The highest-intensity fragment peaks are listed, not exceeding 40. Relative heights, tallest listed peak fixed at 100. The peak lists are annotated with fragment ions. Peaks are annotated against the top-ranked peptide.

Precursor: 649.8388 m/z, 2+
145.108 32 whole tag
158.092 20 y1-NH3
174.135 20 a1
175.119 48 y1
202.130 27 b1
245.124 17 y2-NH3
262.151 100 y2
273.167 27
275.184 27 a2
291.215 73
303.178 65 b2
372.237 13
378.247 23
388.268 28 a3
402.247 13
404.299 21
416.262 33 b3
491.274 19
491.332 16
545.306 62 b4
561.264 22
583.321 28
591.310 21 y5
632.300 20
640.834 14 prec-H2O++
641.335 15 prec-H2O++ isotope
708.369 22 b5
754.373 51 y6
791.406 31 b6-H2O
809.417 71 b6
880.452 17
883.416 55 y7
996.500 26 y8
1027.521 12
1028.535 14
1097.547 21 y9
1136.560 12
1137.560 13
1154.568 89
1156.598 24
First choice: [iTRAQ4plex]-GTIEYTVESR
Reliability: very high, 99%
Modifications: an iTRAQ 4-plex tag on the N-terminus
Chemical formula: C53[13C]3H91N14[15N]O20
Calculated mass: 1297.6636 Da
Cleavages seen: 8 of 9
Protein match: Oxidation resistance protein 1 (Oxr1, Q4KMM3)
Species: Mus musculus
Neutral mass: 1297.663 Da
Residues the ladder does not order: V7-E8

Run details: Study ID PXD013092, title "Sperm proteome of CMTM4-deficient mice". In terms of species, the sample is from Mus musculus. Cleavage enzyme: trypsin. Note that the instrument was Q Exactive.